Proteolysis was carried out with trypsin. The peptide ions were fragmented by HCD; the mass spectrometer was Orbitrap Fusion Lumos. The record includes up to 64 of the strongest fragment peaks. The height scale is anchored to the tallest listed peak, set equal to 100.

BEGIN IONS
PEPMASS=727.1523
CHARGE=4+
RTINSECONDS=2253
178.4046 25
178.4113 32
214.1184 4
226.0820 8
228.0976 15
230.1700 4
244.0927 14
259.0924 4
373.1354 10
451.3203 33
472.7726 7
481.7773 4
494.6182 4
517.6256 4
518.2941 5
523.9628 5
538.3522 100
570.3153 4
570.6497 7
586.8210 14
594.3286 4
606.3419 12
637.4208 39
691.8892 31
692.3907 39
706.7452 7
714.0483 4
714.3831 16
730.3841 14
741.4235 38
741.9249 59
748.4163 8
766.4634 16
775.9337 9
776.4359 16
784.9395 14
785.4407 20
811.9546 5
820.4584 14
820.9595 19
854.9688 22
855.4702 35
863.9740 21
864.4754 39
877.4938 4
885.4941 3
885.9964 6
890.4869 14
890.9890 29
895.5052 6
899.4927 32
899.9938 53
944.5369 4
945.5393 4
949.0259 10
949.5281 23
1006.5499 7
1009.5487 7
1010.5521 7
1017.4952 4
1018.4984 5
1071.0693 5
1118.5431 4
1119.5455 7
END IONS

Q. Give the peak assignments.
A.
538.3522,y2
741.9249,b11²⁺ isotope
899.9938,b15²⁺ isotope
864.4754,b14²⁺ isotope
692.3907,b10²⁺ isotope
637.4208,y3
741.4235,b11²⁺
855.4702,b14-H2O²⁺ isotope
451.3203,y1
899.4927,b15²⁺
691.8892,b10²⁺
890.9890,b15-H2O²⁺ isotope
949.5281,b16²⁺ isotope
854.9688,b14-H2O²⁺
863.9740,b14²⁺
785.4407,b12²⁺ isotope
820.9595,b13²⁺ isotope
766.4634,y4
776.4359,b12-H2O²⁺ isotope
890.4869,b15-H2O²⁺
244.0927,int NE
820.4584,b13²⁺
784.9395,b12²⁺
586.8210,b8²⁺
606.3419,b3
949.0259,b16²⁺
373.1354,int NEE
775.9337,b12-H2O²⁺
226.0820,int NE-H2O
1006.5499,y17-H2O²⁺
1010.5521,y6 isotope
1009.5487,y6
895.5052,y5
259.0924,int EE
877.4938,y5-H2O
214.1184,int VN

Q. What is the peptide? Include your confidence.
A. (+304.21)-SVDNRPQAPLVSASAVNEEVSK(+304.21)
Confidence: 0.99

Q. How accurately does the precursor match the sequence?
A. The m/z calculates to 727.1523, so the error is 0.0 ppm.